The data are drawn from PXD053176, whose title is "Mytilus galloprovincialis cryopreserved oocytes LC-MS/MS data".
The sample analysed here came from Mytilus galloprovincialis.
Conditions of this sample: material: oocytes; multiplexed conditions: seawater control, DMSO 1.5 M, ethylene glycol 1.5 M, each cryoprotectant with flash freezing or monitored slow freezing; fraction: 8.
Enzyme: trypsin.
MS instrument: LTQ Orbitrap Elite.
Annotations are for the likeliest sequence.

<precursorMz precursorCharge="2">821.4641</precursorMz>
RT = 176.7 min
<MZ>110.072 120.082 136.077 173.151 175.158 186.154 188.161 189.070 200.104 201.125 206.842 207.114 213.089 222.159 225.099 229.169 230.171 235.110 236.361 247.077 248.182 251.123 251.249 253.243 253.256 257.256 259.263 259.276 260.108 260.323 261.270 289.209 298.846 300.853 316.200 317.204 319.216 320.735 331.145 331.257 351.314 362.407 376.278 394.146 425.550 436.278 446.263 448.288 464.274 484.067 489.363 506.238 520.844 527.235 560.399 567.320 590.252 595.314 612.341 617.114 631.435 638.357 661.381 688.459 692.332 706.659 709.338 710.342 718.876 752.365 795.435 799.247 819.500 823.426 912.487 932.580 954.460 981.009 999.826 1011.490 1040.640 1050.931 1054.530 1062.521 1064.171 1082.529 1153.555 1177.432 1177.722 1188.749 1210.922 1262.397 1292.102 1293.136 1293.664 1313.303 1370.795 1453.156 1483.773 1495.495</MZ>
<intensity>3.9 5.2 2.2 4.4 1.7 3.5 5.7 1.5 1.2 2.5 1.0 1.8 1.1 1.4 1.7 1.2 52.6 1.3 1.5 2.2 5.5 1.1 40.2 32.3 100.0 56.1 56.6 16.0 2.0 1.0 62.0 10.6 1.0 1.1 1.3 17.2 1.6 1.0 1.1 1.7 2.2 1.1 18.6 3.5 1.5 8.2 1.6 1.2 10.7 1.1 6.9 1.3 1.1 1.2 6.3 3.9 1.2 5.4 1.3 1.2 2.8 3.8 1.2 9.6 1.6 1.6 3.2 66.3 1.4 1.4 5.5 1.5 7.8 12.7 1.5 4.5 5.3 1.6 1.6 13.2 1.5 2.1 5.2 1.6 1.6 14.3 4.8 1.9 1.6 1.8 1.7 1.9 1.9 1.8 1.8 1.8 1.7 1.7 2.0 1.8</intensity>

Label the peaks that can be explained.
* 376.278 = y1
* 489.363 = y2
* 560.399 = y3
* 631.435 = y4
* 688.459 = y5
* 819.500 = y6
* 932.580 = y7
* 317.204 = b1
* 464.274 = b2
* 595.314 = b3
* 710.342 = b4
* 823.426 = b5
* 954.460 = b6
* 1011.490 = b7
* 1082.529 = b8
* 1153.555 = b9
* 446.263 = b2-H2O
* 692.332 = b4-H2O
* 289.209 = a1
* 436.278 = a2
* 567.320 = a3
* 795.435 = a5
* 1054.530 = a8
* 200.104 = int. GAA
* 260.108 = int. MGA
* 331.145 = int. MGAA
* 394.146 = int. FMD
* 120.082 = imm(F)
* 230.171 = intact tag

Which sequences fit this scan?
[TMT6plex]-SFMDIMGAALK[TMT6plex]
Probability correct: 99%
Other candidates: none

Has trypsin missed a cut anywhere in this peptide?
None present.

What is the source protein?
Probable glutamine--tRNA ligase (MGAL_10B092239B, A0A8B6FWA8), residues 236 to 246.

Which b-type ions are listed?
b1, b2, b3, b4, b5, b6, b7, b8 and b9.

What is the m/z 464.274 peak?
m/z 464.274, ion b2, the first 2 residues (SF), charge 1+.